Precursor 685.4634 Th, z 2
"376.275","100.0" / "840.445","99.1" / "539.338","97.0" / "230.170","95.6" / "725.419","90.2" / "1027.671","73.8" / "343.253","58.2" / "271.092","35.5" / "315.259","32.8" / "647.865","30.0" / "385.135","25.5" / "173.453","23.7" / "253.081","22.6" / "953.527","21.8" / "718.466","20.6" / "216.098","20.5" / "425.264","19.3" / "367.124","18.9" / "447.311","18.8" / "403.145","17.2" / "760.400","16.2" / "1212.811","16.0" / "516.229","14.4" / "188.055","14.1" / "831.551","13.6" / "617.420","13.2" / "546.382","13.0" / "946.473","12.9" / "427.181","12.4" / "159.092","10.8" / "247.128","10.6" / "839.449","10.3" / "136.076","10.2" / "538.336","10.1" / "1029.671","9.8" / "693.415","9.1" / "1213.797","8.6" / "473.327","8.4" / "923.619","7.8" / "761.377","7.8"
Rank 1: [TMT6plex]-LPVLTAVAK[TMT6plex]
Assignment confidence: 99%
Formula: C59[13C]8H118N12[15N]2O15
Monoisotopic mass: 1368.9110 Da
Error: +0.9 ppm
Share of listed intensity explained: 39%
Bonds covered: 7 of 8
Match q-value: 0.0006
Precursor neutral mass: 1368.912 Da
Stretches of unproven order: P2-V3
Ion assignments: y1 = 376.275 | y2 = 447.311 | y3 = 546.382 | y4 = 617.420 | y5 = 718.466 | y6 = 831.551 | y8 = 1027.671 | b1 = 343.253 | b7 = 923.619 | a1 = 315.259 | whole tag = 230.170

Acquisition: The sample originates from Arabidopsis thaliana. Quantitative proteomics of Arabidopsis thaliana seedlings comparing the gr1 mutant with wild type. Samples were TMT 6-plex labelled, pooled and fractionated by high pH reverse-phase HPLC, so each run is one fraction of the mixed sample. Sample details: material: seedling. Enzyme: trypsin. Mass spectrometer: Q Exactive. Fragmentation method: HCD.